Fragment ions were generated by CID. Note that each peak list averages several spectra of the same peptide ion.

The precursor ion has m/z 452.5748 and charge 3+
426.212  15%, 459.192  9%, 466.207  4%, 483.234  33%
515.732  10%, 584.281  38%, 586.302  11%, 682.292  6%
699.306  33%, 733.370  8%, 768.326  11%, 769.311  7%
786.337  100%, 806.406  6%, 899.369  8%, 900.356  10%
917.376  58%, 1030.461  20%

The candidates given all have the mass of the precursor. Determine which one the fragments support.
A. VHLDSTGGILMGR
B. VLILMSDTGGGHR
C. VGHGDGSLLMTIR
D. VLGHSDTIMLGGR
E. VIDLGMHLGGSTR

It's B: VLILMSDTGGGHR. b and y ions that find a matching peak: 0 for A, 9 for B, 1 for C, 0 for D and 0 for E.

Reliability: 0.99
Matched peaks: 426.212 (y4), 459.192 (y9++), 466.207 (y5-NH3), 483.234 (y5), 515.732 (y10++), 584.281 (y6), 699.306 (y7), 768.326 (y8-H2O), 769.311 (y8-NH3), 786.337 (y8), 899.369 (y9-H2O), 900.356 (y9-NH3), 917.376 (y9), 1030.461 (y10)